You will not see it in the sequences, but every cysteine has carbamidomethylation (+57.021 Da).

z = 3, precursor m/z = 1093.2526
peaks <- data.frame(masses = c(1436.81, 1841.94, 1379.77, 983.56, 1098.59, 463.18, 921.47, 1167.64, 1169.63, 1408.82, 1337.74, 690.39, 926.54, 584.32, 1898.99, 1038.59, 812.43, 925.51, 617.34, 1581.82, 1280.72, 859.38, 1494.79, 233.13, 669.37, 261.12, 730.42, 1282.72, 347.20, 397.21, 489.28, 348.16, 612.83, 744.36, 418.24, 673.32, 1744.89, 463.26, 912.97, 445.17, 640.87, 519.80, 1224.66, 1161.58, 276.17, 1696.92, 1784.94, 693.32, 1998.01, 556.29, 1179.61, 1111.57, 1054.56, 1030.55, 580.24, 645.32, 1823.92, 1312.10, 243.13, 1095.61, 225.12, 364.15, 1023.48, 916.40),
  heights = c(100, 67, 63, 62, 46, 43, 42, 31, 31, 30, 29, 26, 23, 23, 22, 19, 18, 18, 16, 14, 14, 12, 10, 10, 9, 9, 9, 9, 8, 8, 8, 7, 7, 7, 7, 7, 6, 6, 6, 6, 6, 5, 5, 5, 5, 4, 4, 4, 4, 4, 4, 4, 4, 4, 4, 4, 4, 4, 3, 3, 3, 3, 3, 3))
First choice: ILDRAGADLIELGVPYSDPLADGPVIQAAATR [high]
Molecular formula: C145H237N39O47
Monoisotopic mass: 3276.7354 Da
Mass error: +0.2 ppm
Explained intensity: 90%
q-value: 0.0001
Organism: Synechocystis sp.
Observed mass: 3276.736 Da
Residues the ladder does not order: I1-D8, P24-V25, T31-R32
Ion assignments: int(IE-H2O) at 225.12 | int(PY-CO) at 233.13 | int(IE) at 243.13 | int(PY) at 261.12 | y2 at 276.17 | y3 at 347.20 | int(PYS) at 348.16 | int(DPLA) at 397.21 | y4 at 418.24 | int(PYSD) at 463.18 | b9²⁺ at 463.26 | y5 at 489.28 | b10²⁺ at 519.80 | b11²⁺ at 584.32 | y6 at 617.34 | b12²⁺ at 640.87 | b13²⁺ at 669.37 | int(PYSDPL) at 673.32 | y14²⁺ at 690.39 | y7 at 730.42 | b8 at 812.43 | y18²⁺ at 921.47 | b9 at 925.51 | y9 at 926.54 | y10 at 983.56 | b10 at 1038.59 | y11 at 1098.59 | y22-H2O²⁺ at 1111.57 | b11 at 1167.64 | y12 at 1169.63 | y24-H2O²⁺ at 1224.66 | b12 at 1280.72 | y13 at 1282.72 | b13 at 1337.74 | y14 at 1379.77 | a14 at 1408.82 | b14 at 1436.81 | y15 at 1494.79 | y16 at 1581.82 | b16 at 1696.92 | y17 at 1744.89 | y18-H2O at 1823.92 | y18 at 1841.94 | b18 at 1898.99

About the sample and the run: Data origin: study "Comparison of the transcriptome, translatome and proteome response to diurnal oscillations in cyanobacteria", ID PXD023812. The biological material was derived from Synechocystis sp. PCC 6803 substr. GT-I. Bead-beating lysis in 8 M urea/TEAB, DTT/CAA reduction-alkylation, Lys-C then trypsin digestion, C18 Sep-Pak cleanup; nanoLC on 50 cm C18 column, 90 min gradient, Q Exactive HF data-dependent Top 8 acquisition. Sample conditions: strain: PCC 6803 substrain GT-I; material: cells; medium: BG-11; setting: turbidostat photobioreactor, artificial day-night light regime, 7% CO2. The digestion used trypsin. The instrument in this experiment was Q Exactive HF; ions were fragmented by HCD.